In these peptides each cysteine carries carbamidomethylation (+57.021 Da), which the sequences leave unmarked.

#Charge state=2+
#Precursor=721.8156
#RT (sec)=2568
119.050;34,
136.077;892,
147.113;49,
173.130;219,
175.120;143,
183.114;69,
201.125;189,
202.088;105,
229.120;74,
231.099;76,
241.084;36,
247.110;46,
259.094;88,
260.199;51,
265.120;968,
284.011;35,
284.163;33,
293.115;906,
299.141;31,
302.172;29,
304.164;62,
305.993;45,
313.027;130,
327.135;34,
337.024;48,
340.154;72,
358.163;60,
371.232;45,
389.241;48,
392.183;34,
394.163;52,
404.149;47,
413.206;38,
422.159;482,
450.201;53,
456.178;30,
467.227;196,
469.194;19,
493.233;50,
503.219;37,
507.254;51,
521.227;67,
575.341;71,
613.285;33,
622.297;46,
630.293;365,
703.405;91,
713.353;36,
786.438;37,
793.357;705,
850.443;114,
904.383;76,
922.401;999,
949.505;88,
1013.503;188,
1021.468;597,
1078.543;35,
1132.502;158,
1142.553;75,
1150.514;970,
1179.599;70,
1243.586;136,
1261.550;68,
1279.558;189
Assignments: 175.120 [y1 +R], 304.164 [y2 +Q(deam)], 467.227 [y3 +Y], 630.293 [y4 +Y], 793.357 [y5 +Y], 922.401 [y6 +E], 1021.468 [y7 +V], 1150.514 [y8 +E], 1279.558 [y9 +E], 293.115 [b2 +YE], 422.159 [b3 +E], 521.227 [b4 +V], 450.201 [y3-NH3], 904.383 [y6-H2O], 1132.502 [y8-H2O], 1261.550 [y9-H2O], 404.149 [b3-H2O], 503.219 [b4-H2O], 265.120 [a2], 394.163 [a3], 493.233 [a4], 201.125 [int EV-CO], 229.120 [int EV], 231.099 [int EE-CO], 241.084 [int EE-H2O], 259.094 [int EE], 299.141 [int YY-CO], 327.135 [int YY], 340.154 [int EEV-H2O], 358.163 [int EEV], 392.183 [int VEY], 456.178 [int EYY], 136.077 [imm Y]
Likeliest peptide: YEEVEYYYQ(deam)R (0.99)
Modified residues: deamidation on Q9
Molecular formula: C67H87N13O23
Explained intensity: 81%
Cleavages seen: 9 of 9
Protein match: Kinesin light chain 1 (KLC1, Q07866)
Position in protein: 355-364
Taxon: Homo sapiens
Observed mass: 1441.617 Da

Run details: Origin (species): Homo sapiens. Digested with trypsin. Which fragmentation method? HCD.